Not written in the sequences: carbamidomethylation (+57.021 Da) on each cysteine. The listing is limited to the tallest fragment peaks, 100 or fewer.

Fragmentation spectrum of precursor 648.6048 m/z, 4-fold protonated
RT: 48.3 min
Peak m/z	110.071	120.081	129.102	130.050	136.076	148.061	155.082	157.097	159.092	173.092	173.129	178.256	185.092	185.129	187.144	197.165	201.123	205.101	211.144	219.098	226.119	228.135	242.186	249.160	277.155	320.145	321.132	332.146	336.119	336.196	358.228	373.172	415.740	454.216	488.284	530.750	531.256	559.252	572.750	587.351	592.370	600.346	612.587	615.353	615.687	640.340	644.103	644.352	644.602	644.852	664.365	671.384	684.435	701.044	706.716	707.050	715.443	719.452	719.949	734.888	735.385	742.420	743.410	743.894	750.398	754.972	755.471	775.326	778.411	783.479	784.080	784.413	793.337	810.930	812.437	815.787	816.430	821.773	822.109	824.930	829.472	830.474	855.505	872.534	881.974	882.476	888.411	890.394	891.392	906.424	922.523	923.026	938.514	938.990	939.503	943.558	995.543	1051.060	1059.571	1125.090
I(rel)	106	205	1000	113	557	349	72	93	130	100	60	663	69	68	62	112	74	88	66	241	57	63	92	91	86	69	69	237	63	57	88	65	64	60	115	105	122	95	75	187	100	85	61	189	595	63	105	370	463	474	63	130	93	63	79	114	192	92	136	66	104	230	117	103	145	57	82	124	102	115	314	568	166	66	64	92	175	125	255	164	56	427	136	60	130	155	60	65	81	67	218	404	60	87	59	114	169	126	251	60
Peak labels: {"y1": 148.061, "y4": 488.284, "y5": 587.351, "y6": 715.443, "y6^2": 358.228, "y7": 830.474, "y7^2": 415.740, "y8": 943.558, "y15^2": 881.974, "y16^2": 938.514, "y17^2": 995.543, "y18^2": 1059.571, "y18^3": 706.716, "y19^2": 1125.090, "y19^3": 750.398, "y20^3": 784.080, "y21^3": 821.773, "b2": 242.186, "b11^2": 664.365, "b14^2": 824.930, "b16^2": 938.990, "y1-H2O": 130.050, "y18-NH3^2": 1051.060, "b7-NH3": 812.437, "b13-NH3^2": 734.888, "parent-H2O^4": 644.103, "parent-NH3^4": 644.352, "immonium Y": 136.076, "parent-NH3^4+i": 644.602, "parent-NH3^4+2i": 644.852, "y18^3+i": 707.050, "b13-NH3^2+i": 735.385, "y20^3+i": 784.413, "y21^3+i": 822.109, "y15^2+i": 882.476}
Plausible peptides:
#1 KLTMQNLNDRLASYLDKVRALE (confidence 65%)
#2 KITMQNLNDRLASYLDKVRALE (confidence 35%)
These differ only by I and L, which have the same mass.

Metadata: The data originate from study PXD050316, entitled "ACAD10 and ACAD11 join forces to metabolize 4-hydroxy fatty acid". Sample from Homo sapiens. Recorded for this sample: material: cell lysate affinity pull-down; extract: anti-HA pull-down. The proteins underwent Glu-C digestion. Peptides were fragmented with HCD and the spectra were recorded on Orbitrap Fusion Lumos.